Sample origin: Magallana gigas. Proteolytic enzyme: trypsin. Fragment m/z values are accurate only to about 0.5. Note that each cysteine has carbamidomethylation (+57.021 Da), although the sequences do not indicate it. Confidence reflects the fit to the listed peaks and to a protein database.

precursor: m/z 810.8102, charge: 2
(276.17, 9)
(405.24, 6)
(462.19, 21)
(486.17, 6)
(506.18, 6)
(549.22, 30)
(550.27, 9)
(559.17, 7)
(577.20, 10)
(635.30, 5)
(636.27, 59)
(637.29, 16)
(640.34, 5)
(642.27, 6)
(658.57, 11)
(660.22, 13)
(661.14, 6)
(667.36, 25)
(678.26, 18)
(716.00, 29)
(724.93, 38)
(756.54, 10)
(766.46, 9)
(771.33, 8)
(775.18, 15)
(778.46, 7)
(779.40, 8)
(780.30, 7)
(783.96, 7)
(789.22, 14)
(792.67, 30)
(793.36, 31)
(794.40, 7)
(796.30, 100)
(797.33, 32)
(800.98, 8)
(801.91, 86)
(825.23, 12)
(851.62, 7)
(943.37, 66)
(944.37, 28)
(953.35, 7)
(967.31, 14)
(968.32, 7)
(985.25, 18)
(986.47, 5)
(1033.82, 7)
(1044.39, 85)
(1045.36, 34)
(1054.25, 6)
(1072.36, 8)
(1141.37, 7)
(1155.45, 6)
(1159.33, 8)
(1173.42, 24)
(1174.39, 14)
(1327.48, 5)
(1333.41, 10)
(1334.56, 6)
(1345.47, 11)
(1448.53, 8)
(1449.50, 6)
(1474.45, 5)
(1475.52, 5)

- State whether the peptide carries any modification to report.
  No.

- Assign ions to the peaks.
  796.30 = y7, 801.91 = parent-H2O++, 1044.39 = y9, 943.37 = y8, 636.27 = y6, 724.93 = y12++, 1045.36 = y9 M+1, 797.33 = y7 M+1, 549.22 = y5, 944.37 = y8 M+1, 667.36 = y11++, 1173.42 = y10, 462.19 = y4, 985.25 = b8, 678.26 = b6, 637.29 = y6 M+1, 775.18 = y13++, 967.31 = b8-H2O, 1174.39 = y10 M+1, 660.22 = b6-H2O, 825.23 = b7, 1345.47 = b12, 1333.41 = y11, 577.20 = b5, 766.46 = y13-H2O++, 276.17 = y2, 550.27 = y5 M+1, 1072.36 = b9, 779.40 = y7-NH3, 1448.53 = y12, 1159.33 = b10, 1141.37 = b10-H2O, 559.17 = b5-H2O, 1155.45 = y10-H2O, 1449.50 = y12 M+1, 1054.25 = b9-H2O, 1334.56 = y11 M+1, 405.24 = y3, 1474.45 = b13, 1475.52 = b13 M+1, 1327.48 = b12-H2O

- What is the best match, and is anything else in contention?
  ATDCETFCSSGEEK, 99%

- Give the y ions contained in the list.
  y2, y3, y4, y5, y6, y7, y8, y9, y10, y11, y12 and y13.

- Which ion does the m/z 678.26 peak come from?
  That's b6 at m/z 678.26, in other words the first 6 residues (ATDCET), charge 1+.